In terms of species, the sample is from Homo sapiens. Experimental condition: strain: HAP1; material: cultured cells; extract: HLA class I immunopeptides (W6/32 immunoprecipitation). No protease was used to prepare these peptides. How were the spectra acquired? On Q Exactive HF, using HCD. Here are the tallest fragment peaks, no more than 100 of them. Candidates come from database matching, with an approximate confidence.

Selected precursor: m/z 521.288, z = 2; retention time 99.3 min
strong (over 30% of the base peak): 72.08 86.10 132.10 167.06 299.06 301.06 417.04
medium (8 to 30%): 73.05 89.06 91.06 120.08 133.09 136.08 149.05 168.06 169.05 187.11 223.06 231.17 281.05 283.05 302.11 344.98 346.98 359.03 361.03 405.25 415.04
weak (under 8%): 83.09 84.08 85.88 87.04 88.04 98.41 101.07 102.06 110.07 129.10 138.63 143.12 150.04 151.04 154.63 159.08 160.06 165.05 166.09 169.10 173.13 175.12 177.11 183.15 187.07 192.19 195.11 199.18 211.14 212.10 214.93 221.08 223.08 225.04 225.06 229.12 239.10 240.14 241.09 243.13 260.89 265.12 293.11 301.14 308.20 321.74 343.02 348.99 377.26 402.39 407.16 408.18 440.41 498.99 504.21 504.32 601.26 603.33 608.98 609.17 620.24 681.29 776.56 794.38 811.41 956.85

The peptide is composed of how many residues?
9 residues.

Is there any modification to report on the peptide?
The answer is no.

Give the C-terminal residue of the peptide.
L/I, leucine or isoleucine.

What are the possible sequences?
YENPPPIVL (prob. 99%)

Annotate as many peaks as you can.
- V immonium, 72.08
- L/I immonium, 86.10
- E immonium, 102.06
- y1+, 132.10
- Y immonium, 136.08
- y2+, 231.17
- a2+, 265.12
- b2+, 293.11
- int PPI, 308.20
- int PPPI, 405.25
- b3+, 407.16
- b4+, 504.21
- int PPPIV, 504.32
- b5+, 601.26
- b6-NH3+, 681.29
- b7-NH3+, 794.38
- b7+, 811.41

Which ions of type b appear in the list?
b2, b3, b4, b5 and b7.